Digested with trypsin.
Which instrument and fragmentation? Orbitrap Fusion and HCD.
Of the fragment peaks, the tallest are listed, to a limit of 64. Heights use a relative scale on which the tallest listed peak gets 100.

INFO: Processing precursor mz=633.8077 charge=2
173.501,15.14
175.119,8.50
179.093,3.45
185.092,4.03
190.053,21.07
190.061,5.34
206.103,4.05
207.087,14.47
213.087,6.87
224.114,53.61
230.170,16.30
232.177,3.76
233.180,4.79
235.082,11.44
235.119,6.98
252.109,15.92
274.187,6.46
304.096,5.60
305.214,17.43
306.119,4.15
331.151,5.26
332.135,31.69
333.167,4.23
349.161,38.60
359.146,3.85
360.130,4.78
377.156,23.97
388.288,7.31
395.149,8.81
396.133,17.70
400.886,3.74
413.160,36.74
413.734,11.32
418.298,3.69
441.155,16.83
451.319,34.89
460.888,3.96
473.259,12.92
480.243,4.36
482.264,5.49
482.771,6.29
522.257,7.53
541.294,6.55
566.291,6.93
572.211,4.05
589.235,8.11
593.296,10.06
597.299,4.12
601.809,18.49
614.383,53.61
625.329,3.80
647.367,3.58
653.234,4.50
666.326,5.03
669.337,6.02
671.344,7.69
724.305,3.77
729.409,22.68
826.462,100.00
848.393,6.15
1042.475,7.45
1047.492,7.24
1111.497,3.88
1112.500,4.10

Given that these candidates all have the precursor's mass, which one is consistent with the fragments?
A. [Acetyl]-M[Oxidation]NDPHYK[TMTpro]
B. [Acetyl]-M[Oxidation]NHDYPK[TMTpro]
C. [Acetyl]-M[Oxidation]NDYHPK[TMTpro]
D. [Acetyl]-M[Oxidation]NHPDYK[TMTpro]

Choice D ([Acetyl]-M[Oxidation]NHPDYK[TMTpro]). Ion types: b and y; matched: 6 for A, 8 for B, 5 for C and 10 for D.

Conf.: almost certain
Fragment annotation:
ion	m/z
b1	190.053
b2	304.096
whole tag	305.214
int. NHP	349.161
b3-CH4SO	377.156
a3	413.160
y4^2+	413.734
b3	441.155
y1	451.319
y5-H2O^2+	473.259
y5^2+	482.264
b5-CH4SO	589.235
precursor-CH4SO^2+	601.809
y2	614.383
b5	653.234
y3	729.409
y4	826.462